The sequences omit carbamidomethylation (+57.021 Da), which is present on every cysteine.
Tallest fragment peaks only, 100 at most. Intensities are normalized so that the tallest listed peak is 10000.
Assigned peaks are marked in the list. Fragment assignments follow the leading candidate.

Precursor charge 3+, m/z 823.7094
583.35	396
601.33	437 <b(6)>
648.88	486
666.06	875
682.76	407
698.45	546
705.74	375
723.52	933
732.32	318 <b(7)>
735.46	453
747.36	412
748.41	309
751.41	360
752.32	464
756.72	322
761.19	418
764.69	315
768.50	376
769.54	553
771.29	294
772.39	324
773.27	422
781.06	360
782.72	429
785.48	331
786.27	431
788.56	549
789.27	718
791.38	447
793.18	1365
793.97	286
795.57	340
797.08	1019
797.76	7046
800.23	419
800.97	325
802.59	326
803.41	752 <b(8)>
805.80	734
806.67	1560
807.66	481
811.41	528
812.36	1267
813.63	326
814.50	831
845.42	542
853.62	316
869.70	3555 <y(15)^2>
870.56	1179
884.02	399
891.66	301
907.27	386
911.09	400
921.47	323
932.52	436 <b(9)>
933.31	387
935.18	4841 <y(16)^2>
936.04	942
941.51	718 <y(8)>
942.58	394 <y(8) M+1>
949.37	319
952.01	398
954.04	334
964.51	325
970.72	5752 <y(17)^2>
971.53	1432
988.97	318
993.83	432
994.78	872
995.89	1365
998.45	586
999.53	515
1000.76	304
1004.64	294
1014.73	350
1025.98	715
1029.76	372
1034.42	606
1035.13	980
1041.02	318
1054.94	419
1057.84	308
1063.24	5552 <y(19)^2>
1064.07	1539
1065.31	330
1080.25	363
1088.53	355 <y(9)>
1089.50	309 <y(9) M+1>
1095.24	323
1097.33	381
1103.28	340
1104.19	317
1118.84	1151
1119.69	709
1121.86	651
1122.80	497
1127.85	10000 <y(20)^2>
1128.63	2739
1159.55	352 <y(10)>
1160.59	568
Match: SQEGQAMAEQIHAFAYLECSAK
Estimated confidence: 0.99
Modified residues: only the fixed ones | Molecular formula: C105H161N29O36S2 | Mass error: -1.5 ppm | Bonds covered: 10 of 21 | Measured neutral mass: 2468.106 Da | Residues the ladder does not order: S1-Q2, G4-Q5, Q10-H12, A15-K22

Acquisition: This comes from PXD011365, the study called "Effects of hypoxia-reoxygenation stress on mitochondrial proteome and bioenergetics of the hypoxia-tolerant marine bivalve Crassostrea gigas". Taxon: Magallana gigas. Sample details: material: gill mitochondria; extract: phosphoprotein-enriched mitochondrial proteins. Digestion of the proteins employed trypsin. Fragment m/z values are accurate only to about 0.5.